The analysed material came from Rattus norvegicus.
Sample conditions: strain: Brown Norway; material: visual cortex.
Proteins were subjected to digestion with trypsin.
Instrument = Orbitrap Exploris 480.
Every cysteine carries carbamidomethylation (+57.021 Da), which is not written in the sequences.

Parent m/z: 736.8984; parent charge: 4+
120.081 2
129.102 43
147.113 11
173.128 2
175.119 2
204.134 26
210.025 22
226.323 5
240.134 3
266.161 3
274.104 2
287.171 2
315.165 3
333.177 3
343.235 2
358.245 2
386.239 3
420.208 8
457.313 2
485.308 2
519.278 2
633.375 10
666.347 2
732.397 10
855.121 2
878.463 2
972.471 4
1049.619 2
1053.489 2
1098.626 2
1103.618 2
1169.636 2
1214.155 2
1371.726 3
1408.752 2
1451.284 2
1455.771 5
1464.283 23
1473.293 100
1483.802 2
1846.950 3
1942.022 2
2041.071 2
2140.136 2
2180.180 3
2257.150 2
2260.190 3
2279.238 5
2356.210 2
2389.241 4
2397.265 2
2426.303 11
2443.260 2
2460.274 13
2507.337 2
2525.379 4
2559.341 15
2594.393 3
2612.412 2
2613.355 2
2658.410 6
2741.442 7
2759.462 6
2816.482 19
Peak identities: y1 +K = 147.11; y2 +G = 204.13; y3 +E = 333.18; y4 +S = 420.21; y5 +V = 519.28; y6 +F = 666.35; y11 = 1169.64; y14 +GTR = 1483.80; y17 +PHE = 1846.95; y20 +KER = 2260.19; y21 +E = 2389.24; y22 +A = 2460.27; y23 +V = 2559.34; y24 +V = 2658.41; y25 +T = 2759.46; y26 +G = 2816.48; y26++ = 1408.75; b3 +KGT = 287.17; b4 +V = 386.24; b5 +V = 485.31; b10 = 1098.63; b20 = 2180.18; b21 +V = 2279.24; b22 +F = 2426.30; b23 +V = 2525.38; b24 +S = 2612.41; b25 +E = 2741.44; y1-H2O = 129.10; y3-H2O = 315.17; y22-NH3 = 2443.26; y25-NH3++ = 1371.73; b24-H2O = 2594.39; a4 = 358.25; a5 = 457.31; precursor-H2O++++ = 732.40; internal-SEG = 274.10; imm F = 120.08
Ranked matches:
1. KGTVVAEKERPHEGTRPVHAVFVSEGK [0.99]
Mods: none; Molecular formula: C129H210N40O39; Theoretical neutral mass: 2943.5679 Da; Precursor error: -1.2 ppm; Intensity explained: 54%; Bond coverage: 17 of 26; Species: Rattus norvegicus